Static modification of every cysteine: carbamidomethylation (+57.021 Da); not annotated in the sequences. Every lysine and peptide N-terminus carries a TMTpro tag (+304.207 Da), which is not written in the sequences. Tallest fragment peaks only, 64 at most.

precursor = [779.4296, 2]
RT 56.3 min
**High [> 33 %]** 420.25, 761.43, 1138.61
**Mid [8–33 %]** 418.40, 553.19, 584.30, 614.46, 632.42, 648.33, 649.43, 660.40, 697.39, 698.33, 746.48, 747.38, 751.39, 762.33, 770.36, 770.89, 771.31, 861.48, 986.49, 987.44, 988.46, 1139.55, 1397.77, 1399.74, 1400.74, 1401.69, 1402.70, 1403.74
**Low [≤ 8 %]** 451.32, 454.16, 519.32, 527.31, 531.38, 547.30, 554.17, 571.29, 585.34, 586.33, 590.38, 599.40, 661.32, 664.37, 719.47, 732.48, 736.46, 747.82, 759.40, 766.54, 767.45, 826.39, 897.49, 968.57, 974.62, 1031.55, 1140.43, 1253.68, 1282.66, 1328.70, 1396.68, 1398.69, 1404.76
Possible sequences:
* N(+0.98)GLAAELGPASPR (confidence 0.99)
Chemical formula: C61[13C]7H113N17[15N]2O22
Error: -2.4 ppm
Explained intensity: 36%
Cleavages seen: 7 of 12
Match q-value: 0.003
Interpreted peaks: 527.31 is y5, 584.30 is y6, 697.39 is y7, 826.39 is y8, 897.49 is y9, 968.57 is y10, 1138.61 is y12, 420.25 is b1, 590.38 is b3, 732.48 is b5, 861.48 is b6, 974.62 is b7, 1031.55 is b8, 770.36 is p-18^2, 585.34 is y6 iso1, 1139.55 is y12 iso1

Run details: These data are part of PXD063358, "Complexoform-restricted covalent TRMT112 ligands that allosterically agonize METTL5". Sample species: Homo sapiens. Recorded for this sample: strain: Ramos; material: cells; extract: streptavidin enrichment of probe-labelled proteins (protein-directed ABPP); method: TMT multiplex, MS3, Orbitrap; multiplexed conditions: DMSO or competitors FWG-1A, FWG-1B, FWG-2A, FWG-2B (50 µM, 3 h) followed by alkyne probes FWG-3A, FWG-3B, FWG-4A, FWG-4B (10 µM, 1 h); fraction: 05. Digestion was done with trypsin. Precursor fragmentation: CID. Fragment tolerance: 0.5 m/z.